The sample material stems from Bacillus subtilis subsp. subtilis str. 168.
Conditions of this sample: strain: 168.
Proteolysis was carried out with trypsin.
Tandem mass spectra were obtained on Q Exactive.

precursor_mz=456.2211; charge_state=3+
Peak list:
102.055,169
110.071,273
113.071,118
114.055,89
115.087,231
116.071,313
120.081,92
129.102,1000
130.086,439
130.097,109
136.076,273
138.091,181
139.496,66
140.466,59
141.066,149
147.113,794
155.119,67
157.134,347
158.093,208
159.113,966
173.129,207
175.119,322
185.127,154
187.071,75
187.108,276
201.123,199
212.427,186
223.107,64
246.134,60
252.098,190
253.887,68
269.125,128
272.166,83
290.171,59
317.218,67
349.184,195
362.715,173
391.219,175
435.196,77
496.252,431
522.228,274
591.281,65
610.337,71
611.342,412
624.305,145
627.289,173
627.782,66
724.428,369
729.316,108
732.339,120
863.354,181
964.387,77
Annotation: {"147.113": "y(1) +K", "290.171": "y(2) +E[Methyl]", "391.219": "y(3) +T", "732.339": "y(6) +PED", "627.289": "y(10)++", "201.123": "b(2) +LS", "129.102": "y(1)-H2O", "130.086": "y(1)-NH3", "187.108": "y(3)-H2O++", "173.129": "a(2)", "435.196": "int. YRD", "522.228": "int. SYRD", "102.055": "imm(E)", "136.076": "imm(Y)"}
Top hit: LSYRDPEDTE[Methyl]K (0.90)
Modifications: methylation on E10; Theoretical neutral mass: 1365.6412 Da; Precursor mass error: +0.2 ppm; Explained intensity: 38%; Bonds covered: 6 of 10; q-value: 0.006; Protein: Threonine--tRNA ligase 1 (thrS, P18255); Protein positions: 424-434; Precursor neutral mass: 1365.641 Da; Order not fixed by the main ion series: Y3-D5, P6-D8